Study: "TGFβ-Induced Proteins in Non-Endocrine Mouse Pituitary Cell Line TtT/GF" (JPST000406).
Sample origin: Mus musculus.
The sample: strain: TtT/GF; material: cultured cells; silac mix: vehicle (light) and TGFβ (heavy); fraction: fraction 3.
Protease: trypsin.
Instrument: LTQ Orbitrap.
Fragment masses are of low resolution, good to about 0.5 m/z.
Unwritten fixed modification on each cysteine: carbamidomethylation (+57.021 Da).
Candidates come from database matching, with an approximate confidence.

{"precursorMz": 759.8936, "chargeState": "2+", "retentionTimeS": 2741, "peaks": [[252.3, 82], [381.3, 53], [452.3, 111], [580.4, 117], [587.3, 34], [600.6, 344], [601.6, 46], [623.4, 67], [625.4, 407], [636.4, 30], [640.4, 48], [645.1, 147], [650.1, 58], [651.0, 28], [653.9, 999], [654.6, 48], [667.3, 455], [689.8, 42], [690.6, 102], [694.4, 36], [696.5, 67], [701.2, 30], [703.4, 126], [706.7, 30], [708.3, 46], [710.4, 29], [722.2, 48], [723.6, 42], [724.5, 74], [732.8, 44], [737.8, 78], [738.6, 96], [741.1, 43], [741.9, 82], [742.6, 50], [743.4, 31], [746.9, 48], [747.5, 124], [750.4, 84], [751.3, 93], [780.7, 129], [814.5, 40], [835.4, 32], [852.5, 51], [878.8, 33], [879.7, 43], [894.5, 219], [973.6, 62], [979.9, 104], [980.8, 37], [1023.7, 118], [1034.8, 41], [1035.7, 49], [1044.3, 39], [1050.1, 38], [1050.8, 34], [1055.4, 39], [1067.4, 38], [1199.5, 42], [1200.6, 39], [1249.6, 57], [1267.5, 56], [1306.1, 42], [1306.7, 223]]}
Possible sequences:
1. IVGPEENLSQAEAR[Label:13C(6)] (confidence 99%)
Elemental formula: C57[13C]6H105N19O24
Monoisotopic mass: 1517.7781 Da
Explained intensity: 55%
Protein: Procollagen-lysine,2-oxoglutarate 5-dioxygenase 2 (Plod2, Q9R0B9)
Protein positions: 359-372
Organism: Mus musculus
Measured neutral mass: 1517.773 Da
Ions assigned:
- y12^2+, 653.9
- y6, 667.3
- b6, 625.4
- y12, 1306.7
- y8, 894.5
- y12-H2O^2+, 645.1
- y7, 780.7
- y13^2+, 703.4
- y9, 1023.7
- y5, 580.4
- y4, 452.3
- p-H2O^2+, 751.3
- y2 or b3-H2O, 252.3
- y3, 381.3
- b8, 852.5
- b8-NH3, 835.4